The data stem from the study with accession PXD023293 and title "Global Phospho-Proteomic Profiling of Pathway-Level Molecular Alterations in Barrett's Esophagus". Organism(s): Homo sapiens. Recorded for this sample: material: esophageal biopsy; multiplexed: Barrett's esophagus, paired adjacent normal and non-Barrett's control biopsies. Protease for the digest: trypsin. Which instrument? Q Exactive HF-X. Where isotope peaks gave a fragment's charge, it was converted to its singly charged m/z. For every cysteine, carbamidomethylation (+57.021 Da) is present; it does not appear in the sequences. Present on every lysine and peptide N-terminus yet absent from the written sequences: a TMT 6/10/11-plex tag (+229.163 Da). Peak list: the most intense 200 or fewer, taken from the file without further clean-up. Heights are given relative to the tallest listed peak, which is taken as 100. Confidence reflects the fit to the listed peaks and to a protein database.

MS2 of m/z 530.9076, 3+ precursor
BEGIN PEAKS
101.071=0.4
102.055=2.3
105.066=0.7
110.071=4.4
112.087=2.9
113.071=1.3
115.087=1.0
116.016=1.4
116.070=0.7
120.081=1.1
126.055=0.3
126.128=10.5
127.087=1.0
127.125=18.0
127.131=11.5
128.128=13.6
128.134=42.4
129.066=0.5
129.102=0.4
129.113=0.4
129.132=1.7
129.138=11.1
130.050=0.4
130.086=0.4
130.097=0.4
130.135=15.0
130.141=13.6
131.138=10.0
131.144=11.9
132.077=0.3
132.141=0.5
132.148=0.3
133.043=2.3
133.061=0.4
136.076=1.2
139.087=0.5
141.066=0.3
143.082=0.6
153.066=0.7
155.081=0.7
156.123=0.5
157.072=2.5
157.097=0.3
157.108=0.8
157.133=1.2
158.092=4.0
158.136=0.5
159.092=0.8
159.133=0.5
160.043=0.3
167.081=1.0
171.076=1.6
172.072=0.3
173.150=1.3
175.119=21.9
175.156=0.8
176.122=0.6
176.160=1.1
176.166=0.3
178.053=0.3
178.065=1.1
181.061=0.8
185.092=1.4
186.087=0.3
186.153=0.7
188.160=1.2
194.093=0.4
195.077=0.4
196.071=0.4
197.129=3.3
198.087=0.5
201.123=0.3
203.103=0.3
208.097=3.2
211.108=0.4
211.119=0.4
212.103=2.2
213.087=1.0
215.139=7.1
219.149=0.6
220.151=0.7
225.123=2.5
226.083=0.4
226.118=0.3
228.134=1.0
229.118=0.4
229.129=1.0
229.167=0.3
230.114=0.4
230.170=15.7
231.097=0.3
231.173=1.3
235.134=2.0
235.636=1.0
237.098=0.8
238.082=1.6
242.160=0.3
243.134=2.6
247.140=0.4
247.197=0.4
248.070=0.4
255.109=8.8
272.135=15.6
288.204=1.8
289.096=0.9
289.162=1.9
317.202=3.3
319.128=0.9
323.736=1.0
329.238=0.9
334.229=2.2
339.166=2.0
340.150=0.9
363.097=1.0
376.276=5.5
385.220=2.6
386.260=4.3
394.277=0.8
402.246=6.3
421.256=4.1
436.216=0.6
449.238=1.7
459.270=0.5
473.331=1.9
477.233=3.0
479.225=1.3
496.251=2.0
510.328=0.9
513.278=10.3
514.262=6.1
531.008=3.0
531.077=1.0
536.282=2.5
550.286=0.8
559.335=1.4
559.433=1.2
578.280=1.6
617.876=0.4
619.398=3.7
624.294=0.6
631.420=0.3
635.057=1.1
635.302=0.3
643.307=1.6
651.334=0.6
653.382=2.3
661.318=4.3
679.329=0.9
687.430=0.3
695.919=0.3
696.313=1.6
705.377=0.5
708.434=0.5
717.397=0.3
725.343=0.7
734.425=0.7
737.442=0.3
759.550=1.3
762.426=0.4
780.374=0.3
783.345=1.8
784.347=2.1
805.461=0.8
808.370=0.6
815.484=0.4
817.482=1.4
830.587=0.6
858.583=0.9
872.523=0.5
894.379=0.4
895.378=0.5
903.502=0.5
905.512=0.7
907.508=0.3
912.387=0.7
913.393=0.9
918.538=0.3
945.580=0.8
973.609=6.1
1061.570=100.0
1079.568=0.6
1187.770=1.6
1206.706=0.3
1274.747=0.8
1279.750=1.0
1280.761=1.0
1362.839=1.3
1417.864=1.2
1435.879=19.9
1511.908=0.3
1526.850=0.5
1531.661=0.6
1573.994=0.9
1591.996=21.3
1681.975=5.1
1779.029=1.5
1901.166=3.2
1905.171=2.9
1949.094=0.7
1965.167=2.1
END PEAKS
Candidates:
  SCTTESCDFVR | fairly confident
Formula: C61[13C]4H104N17[15N]O24S2
Error: -0.4 ppm
Cleavages seen: 9 of 10
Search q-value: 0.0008
Source protein: Carnitine O-palmitoyltransferase 1, liver isoform (CPT1A, P50416)
Organism: Homo sapiens
Measured neutral mass: 1589.701 Da
Residues the ladder does not order: F9-V10
Fragment annotation:
- 102.055: imm E
- 112.087: imm R-NH3
- 120.081: imm F
- 126.128: reporter ion
- 127.125: reporter ion
- 127.131: reporter ion
- 128.128: reporter ion
- 128.134: reporter ion
- 129.113: imm R
- 129.132: reporter ion
- 129.138: reporter ion
- 130.135: reporter ion
- 130.141: reporter ion
- 131.138: reporter ion
- 131.144: reporter ion
- 132.141: reporter ion 13C
- 132.148: reporter ion 13C
- 133.043: imm C(cam)
- 157.108: y1-H2O
- 158.092: y1-NH3
- 175.119: y1
- 176.122: y1 13C
- 230.170: intact tag
- 231.173: intact tag 13C
- 317.202: b1
- 340.150: y5-NH3^2+
- 421.256: y3
- 449.238: a2
- 477.233: b2
- 536.282: y4
- 550.286: a3
- 578.280: b3
- 651.334: a4
- 661.318: b4-H2O
- 679.329: b4
- 696.313: y5
- 780.374: a5
- 783.345: y6
- 808.370: b5
- 894.379: y7-H2O
- 912.387: y7